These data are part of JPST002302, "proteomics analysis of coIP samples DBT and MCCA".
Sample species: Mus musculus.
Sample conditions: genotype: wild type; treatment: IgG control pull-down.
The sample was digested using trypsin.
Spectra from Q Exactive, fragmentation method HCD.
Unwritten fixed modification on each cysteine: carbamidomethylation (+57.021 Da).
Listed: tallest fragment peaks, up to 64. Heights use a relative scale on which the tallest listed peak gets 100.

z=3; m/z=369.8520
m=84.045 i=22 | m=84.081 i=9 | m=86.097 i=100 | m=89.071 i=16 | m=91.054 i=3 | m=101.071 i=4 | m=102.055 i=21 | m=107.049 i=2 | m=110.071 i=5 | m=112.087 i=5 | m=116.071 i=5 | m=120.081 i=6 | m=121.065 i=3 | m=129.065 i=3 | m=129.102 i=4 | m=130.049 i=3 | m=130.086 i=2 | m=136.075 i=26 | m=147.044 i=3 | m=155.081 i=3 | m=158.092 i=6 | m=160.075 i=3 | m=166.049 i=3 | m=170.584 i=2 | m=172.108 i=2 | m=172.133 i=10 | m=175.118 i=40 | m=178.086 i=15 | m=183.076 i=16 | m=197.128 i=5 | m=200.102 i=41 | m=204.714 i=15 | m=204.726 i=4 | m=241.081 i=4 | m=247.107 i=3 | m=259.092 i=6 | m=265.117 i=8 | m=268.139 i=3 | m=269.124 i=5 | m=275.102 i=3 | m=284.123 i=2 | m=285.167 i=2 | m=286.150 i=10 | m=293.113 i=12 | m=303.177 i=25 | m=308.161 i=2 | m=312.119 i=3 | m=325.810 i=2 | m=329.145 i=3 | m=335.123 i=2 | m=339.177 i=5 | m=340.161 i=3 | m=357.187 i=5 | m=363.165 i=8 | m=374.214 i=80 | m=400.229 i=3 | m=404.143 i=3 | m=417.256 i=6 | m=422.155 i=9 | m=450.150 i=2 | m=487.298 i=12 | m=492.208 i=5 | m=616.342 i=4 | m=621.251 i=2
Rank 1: AQYEEIAQR (99%)
Calculated monoisotopic mass: 1106.5356 Da
Explained intensity: 74%
Backbone bonds with an ion: 7 of 8
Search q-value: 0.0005
Peaks accounted for:
mz,ion
84.045,immonium E-H2O
86.097,immonium L/I
101.071,immonium Q
102.055,immonium E
112.087,immonium R-NH3
136.075,immonium Y
158.092,y1-NH3
172.108,a2
175.118,y1
183.076,b2-NH3
200.102,b2
241.081,int(EE-H2O)
259.092,int(EE)
265.117,int(YE-CO)
275.102,int(YE-H2O)
285.167,y2-H2O
286.150,y2-NH3
293.113,int(YE)
303.177,y2
357.187,y3-NH3
363.165,b3
374.214,y3
404.143,int(YEE-H2O)
422.155,int(YEE)
487.298,y4
492.208,b4
616.342,y5
621.251,b5